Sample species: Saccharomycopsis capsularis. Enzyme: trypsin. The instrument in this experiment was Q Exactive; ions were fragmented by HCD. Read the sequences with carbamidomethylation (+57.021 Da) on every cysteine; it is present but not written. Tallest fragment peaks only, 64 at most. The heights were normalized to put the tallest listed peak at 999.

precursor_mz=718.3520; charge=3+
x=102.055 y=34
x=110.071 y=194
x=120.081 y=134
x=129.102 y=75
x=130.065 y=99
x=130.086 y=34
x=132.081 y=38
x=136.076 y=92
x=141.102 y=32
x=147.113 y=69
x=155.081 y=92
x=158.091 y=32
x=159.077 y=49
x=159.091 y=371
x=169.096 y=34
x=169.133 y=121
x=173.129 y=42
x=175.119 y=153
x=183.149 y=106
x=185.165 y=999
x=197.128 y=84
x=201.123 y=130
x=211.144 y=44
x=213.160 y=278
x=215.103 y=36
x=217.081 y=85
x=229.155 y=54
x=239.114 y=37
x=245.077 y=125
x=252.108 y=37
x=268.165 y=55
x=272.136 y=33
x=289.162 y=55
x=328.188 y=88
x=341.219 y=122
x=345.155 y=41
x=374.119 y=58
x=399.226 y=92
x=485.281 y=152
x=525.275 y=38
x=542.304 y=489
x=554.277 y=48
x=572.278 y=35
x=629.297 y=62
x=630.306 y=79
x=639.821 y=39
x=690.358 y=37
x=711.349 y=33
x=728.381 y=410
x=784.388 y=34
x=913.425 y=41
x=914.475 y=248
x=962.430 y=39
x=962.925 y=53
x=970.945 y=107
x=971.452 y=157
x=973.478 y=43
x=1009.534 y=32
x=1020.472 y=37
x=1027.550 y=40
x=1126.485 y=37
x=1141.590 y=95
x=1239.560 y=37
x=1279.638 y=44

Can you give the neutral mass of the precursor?
A neutral mass of 2152.034 Da follows from (m/z − 1.00728) × 3.

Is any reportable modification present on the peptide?
Negative.

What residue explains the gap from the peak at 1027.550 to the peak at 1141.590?
Gap: 114.040 | Match: asparagine (N) | Residue mass: 114.043

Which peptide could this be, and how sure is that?
IVDEETSTHNIWWGPVNR
Assignment confidence: firm

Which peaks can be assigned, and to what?
y1+ = 175.119, y2+ = 289.162, y4+ = 485.281, y5+ = 542.304, y6+ = 728.381, y7+ = 914.475, y8+ = 1027.550, y9+ = 1141.590, y10++ = 639.821, y11++ = 690.358, y13++ = 784.388, y15++ = 913.425, y16++ = 970.945, y17++ = 1020.472, b2+ = 213.160, b3+ = 328.188, b10+ = 1126.485, y1-NH3+ = 158.091, y2-NH3+ = 272.136, y5-NH3+ = 525.275, y6-NH3+ = 711.349, y16-NH3++ = 962.430, a2+ = 185.165, int. GP = 155.081, int. PV-CO = 169.133, int. PV = 197.128, int. VD = 215.103, int. DE-CO = 217.081, int. TH = 239.114, int. DE = 245.077, int. HN = 252.108, int. DEE = 374.119, E immonium = 102.055, H immonium = 110.071, W immonium = 159.091, y16-NH3++ 13C = 962.925, y16++ 13C = 971.452